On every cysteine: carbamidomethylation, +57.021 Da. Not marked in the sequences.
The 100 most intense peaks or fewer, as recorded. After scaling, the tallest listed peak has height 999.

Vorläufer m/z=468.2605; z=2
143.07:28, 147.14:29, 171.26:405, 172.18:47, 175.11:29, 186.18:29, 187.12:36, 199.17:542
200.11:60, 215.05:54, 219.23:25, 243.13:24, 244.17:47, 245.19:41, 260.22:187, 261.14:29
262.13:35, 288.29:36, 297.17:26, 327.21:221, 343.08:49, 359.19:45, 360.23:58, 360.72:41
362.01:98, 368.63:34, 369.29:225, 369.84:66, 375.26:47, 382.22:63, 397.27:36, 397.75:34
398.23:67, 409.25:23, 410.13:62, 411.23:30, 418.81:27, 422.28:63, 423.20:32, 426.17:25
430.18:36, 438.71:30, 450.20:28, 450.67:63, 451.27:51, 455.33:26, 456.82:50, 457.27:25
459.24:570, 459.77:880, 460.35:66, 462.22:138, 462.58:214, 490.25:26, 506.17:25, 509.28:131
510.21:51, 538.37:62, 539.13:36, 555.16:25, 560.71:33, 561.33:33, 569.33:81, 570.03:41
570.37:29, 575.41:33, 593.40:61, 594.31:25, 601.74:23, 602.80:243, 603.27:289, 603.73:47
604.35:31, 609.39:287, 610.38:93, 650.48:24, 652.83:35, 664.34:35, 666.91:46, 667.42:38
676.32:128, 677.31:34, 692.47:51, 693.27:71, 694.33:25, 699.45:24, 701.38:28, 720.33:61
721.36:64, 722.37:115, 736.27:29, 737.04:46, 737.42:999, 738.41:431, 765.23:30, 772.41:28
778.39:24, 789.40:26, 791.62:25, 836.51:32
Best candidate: VVQAYDLK
Confidence: 99%
Next best: none
Backbone bonds with an ion: 7 of 7
Source protein: Protein kinase domain-containing protein (AB1Y20_017668, A0AB34JP28)
Order not shown by the fragments: none
Assignments:
  147.14 y_1+
  260.22 y_2+
  375.26 y_3+
  538.37 y_4+
  609.39 y_5+
  737.42 y_6+
  369.29 y_6++
  836.51 y_7+
  199.17 b_2+
  327.21 b_3+
  398.23 b_4+
  561.33 b_5+
  676.32 b_6+
  789.40 b_7+
  720.33 y_6-NH3+
  772.41 b_7-NH3+
  171.26 a_2+
  459.24 p-H2O++
  610.38 y_5+ iso1
  677.31 b_6+ iso1
  738.41 y_6+ iso1

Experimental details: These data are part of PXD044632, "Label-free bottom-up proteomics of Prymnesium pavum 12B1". The biological material was derived from Prymnesium parvum. Recorded for this sample: strain: 12B1; material: lyophilized cell pellet; extract: tryptic peptides (urea/SDS lysate). The digestion used trypsin. Mass spectrometer: Orbitrap Fusion. Fragmentation method: CID. Low-resolution MS/MS; allow 0.5 m/z on fragment masses.